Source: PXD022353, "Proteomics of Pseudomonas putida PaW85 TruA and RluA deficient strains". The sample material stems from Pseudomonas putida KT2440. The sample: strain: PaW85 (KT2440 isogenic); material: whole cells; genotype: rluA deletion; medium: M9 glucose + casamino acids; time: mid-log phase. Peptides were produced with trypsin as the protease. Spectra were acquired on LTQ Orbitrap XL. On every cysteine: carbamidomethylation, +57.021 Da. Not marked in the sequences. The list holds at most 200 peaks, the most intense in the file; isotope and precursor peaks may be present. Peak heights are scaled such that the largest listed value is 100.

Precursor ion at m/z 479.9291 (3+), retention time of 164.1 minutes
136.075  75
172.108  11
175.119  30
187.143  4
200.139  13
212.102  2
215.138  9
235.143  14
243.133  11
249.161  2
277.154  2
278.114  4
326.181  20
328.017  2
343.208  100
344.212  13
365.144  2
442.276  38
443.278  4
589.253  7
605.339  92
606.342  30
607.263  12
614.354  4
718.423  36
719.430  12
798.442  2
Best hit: LEYNSLLYVPAR [very strong, 99%]
Chemical formula: C67H104N16O19
Calculated mass: 1436.7664 Da
Precursor mass error: -0.6 ppm
Bonds covered: 6 of 11
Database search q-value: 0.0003
Protein match: Chaperone protein HtpG (htpG, Q88FB9)
Position in protein: 278-289
Protein's organism: Pseudomonas putida
Neutral mass: 1436.765 Da
Order not shown by the fragments: L1-E2, Y3-L6, P10-A11
Fragment ions:
136.075,immonium Y
172.108,y3(2+)
175.119,y1
215.138,a2
243.133,b2
249.161,int(LY-28)
277.154,int(LY)
278.114,int(YN)
326.181,y3-17
343.208,y3
344.212,y3 iso1
365.144,int(YNS)
442.276,y4
443.278,y4 iso1
605.339,y5
606.342,y5 iso1
718.423,y6
719.430,y6 iso1